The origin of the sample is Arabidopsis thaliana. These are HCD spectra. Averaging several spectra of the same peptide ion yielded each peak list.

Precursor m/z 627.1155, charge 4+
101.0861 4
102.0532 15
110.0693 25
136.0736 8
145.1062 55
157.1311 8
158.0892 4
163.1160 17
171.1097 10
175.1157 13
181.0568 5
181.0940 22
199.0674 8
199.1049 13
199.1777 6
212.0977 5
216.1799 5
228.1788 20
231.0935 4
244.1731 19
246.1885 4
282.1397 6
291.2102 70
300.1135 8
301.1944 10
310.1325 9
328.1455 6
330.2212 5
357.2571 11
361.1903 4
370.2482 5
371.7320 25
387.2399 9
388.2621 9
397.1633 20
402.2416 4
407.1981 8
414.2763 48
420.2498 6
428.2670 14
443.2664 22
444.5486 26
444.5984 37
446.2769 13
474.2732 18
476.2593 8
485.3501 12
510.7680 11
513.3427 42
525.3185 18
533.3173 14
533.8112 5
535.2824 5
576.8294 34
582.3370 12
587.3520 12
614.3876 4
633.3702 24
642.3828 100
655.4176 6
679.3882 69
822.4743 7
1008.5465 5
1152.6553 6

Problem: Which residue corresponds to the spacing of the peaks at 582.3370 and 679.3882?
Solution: A gap of 97.0512 fits proline (P), residue mass 97.0528.

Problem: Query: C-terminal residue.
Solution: It is lysine (K).

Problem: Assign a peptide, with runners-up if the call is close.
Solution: [iTRAQ4plex]-VIGVEPTESAILSGGK[iTRAQ4plex]PGPHK[iTRAQ4plex] - near certain, 99%

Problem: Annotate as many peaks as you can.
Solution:
291.2102,y1 +K[iTRAQ4plex]
428.2670,y2 +H
525.3185,y3 +P
582.3370,y4 +G
679.3882,y5 +P
533.3173,y8(2+) +GGK[iTRAQ4plex]
1152.6553,y9 +S
576.8294,y9(2+)
633.3702,y10(2+) +L
244.1731,b1 +[iTRAQ4plex]-V
357.2571,b2 +I
414.2763,b3 +G
513.3427,b4 +V
642.3828,b5 +E
822.4743,b7-H2O
216.1799,a1
485.3501,a4
614.3876,a5
171.1097,int(IG)
181.0940,int(PT-H2O)
199.1049,int(PT)
231.0935,int(TE)
310.1325,int(EPT-H2O)
328.1455,int(EPT)
330.2212,int(GK[iTRAQ4plex])
370.2482,int(K[iTRAQ4plex]P)
387.2399,int(GGK[iTRAQ4plex])
474.2732,int(SGGK[iTRAQ4plex])
102.0532,immonium E
110.0693,immonium H
145.1062,cleaved tag
533.8112,y8(2+) 13C

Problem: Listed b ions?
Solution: b1, b2, b3, b4 and b5.

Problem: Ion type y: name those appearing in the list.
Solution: y1, y2, y3, y4, y5, y8, y9 and y10.

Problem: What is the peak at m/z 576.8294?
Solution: m/z 576.8294 is assigned as y9(2+), that is, the last 9 residues (SGGKPGPHK), charge 2+.

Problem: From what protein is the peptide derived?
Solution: Cysteine synthase, chloroplastic/chromoplastic (OASB, P47999), residues 272 to 292.